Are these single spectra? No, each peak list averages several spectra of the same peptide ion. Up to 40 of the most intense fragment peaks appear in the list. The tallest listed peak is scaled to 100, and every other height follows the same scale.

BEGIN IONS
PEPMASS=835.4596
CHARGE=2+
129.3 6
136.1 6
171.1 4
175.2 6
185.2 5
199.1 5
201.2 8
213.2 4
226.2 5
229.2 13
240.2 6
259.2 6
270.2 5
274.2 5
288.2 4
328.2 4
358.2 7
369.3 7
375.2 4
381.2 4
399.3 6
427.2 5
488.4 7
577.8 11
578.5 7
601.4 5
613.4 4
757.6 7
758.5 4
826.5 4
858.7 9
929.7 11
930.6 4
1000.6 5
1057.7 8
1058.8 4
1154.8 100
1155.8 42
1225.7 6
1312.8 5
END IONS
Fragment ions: y1 +R (175.2) | y2 +L (288.2) | y3 +S (375.2) | y4 +L (488.4) | y5 +I (601.4) | y7 +GV (757.6) | y8 +T (858.7) | y9 +A (929.7) | y10 +A (1000.6) | y11 +G (1057.7) | y12 +P (1154.8) | y12^2+ (577.8) | y13 +A (1225.7) | y14 +S (1312.8) | b2 +VE (229.2) | y2-18 (270.2) | b4-18 (427.2) | a2 (201.2) | precursor-18^2+ (826.5) | y7 iso1 (758.5) | y9 iso1 (930.6) | y11 iso1 (1058.8) | y12 iso1 (1155.8)
Matches: {"VEESAPGAATGVILSLR": "99%"}
Modified residues: none; Cleavages seen: 14 of 16; Residues whose order the peaks leave open: V1-E2, G11-V12

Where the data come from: The sample material stems from Zea mays. These are HCD spectra. Expect fragment mass errors of up to 0.5 m/z.